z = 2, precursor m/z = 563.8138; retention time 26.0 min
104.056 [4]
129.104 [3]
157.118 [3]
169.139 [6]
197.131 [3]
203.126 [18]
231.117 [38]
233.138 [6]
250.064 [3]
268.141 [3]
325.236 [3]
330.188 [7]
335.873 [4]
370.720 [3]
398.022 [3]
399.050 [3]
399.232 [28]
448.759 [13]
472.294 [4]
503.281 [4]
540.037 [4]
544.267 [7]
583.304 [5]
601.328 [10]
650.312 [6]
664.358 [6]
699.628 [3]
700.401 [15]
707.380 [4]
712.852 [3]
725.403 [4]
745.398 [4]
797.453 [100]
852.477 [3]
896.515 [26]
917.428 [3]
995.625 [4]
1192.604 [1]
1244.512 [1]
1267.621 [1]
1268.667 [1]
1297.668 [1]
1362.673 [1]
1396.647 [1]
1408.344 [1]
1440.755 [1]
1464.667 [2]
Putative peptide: MVVPVESPLR, 0.90
Mods: none
Molecular formula: C50H87N13O14S
Monoisotopic mass: 1125.6216 Da
Error: -7.6 ppm
Bonds covered: 5 of 9
Measured neutral mass: 1125.613 Da
Labelled peaks: 472.294 (y4) | 601.328 (y5) | 700.401 (y6) | 797.453 (y7) | 399.232 (y7(2+)) | 896.515 (y8) | 448.759 (y8(2+)) | 231.117 (b2) | 330.188 (b3) | 197.131 (internal-VP)

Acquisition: The material is from Dicentrarchus labrax. Recorded for this sample: run type: pooled QC. Proteolysis: trypsin. The instrument used was TripleTOF 5600.